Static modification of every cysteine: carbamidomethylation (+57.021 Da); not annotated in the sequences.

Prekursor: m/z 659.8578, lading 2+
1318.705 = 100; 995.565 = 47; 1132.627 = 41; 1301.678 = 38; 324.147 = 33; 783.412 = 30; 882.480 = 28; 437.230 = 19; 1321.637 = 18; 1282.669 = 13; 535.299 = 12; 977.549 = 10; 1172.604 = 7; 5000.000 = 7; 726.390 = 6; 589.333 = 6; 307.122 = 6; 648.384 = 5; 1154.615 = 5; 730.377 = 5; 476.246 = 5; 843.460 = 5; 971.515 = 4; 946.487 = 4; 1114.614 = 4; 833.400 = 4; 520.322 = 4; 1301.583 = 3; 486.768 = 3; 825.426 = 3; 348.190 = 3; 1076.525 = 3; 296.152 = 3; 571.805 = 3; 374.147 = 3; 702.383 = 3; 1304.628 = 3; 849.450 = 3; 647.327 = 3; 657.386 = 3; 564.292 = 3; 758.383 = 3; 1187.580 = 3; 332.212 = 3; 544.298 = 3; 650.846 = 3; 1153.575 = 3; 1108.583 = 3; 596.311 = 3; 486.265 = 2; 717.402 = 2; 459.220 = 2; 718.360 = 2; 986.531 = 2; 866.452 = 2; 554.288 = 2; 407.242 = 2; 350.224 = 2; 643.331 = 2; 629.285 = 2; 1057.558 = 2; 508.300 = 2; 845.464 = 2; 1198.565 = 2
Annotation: 296.15 a2; 324.15 b2; 348.19 y3; 407.24 int. HLVG; 437.23 b3; 459.22 y4-NH3; 476.25 y4; 486.27 b8++; 589.33 y5; 650.85 precursor-H2O++; 702.38 a6; 726.39 y6; 730.38 b6; 783.41 y7; 843.46 b7; 882.48 y8; 971.52 b8; 977.55 y9-H2O; 995.57 y9; 1114.61 y10-H2O; 1132.63 y10; 1172.60 b10; 1318.71 precursor
Candidate sequences:
  WHLVGHLQSNK: 99%
Modifications: none | Formula: C60H91N19O15 | Error: +5.2 ppm | Cleavages seen: 9 of 10

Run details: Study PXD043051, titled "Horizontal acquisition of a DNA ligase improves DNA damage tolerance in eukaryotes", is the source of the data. Species of origin: Adineta vaga. Recorded for this sample: material: whole animal soluble protein extract. The peptides come from proteins digested with trypsin. Source instrument: timsTOF Pro.